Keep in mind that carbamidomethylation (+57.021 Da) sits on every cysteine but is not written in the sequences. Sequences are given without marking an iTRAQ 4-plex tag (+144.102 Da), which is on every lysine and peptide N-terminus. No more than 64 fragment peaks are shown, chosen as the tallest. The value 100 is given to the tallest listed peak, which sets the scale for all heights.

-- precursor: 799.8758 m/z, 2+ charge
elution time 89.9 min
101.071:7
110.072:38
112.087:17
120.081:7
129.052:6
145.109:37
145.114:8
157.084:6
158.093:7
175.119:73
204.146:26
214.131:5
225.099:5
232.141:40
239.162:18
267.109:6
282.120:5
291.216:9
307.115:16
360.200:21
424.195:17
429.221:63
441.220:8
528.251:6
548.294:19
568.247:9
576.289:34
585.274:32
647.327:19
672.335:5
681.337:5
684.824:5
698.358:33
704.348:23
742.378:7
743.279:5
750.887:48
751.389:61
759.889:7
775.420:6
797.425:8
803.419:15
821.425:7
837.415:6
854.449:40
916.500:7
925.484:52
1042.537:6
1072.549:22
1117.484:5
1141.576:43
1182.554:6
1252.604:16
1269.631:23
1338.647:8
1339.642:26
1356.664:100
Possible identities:
- SQS[Phospho]FAGVLGSHER: high
Modifications: phosphorylation on S3 | Calculated monoisotopic mass: 1597.7372 Da | Mass error: -0.1 ppm | Matched intensity: 75% | Cleavages seen: 11 of 12 | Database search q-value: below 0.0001 | Organism: Mus musculus | Observed mass: 1597.737 Da | Order taken from the database: H11-E12
Peak labels:
175.119: y1
441.220: y3
528.251: y4
585.274: y5
698.358: y6
797.425: y7
854.449: y8
925.484: y9
1072.549: y10
232.141: b1
360.200: b2
158.093: y1-17
424.195: y3-17
568.247: y5-17
681.337: y6-17
837.415: y8-17
1141.576: y11-98
1269.631: y12-98
429.221: b3-98
576.289: b4-98
647.327: b5-98
704.348: b6-98
803.419: b7-98
916.500: b8-98
204.146: a1
750.887: precursor-98(2+)
225.099: internal-SH
267.109: internal-HE
282.120: internal-GSH
101.071: immonium Q
110.072: immonium H
112.087: immonium R-17
120.081: immonium F
145.109: intact tag
751.389: precursor-98(2+) iso1

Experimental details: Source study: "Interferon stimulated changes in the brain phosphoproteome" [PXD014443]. Sample: Mus musculus. The sample: material: primary astrocytes; extract: singly phosphorylated peptides; fraction: 2. Digestion was done with trypsin. Source instrument: Q Exactive.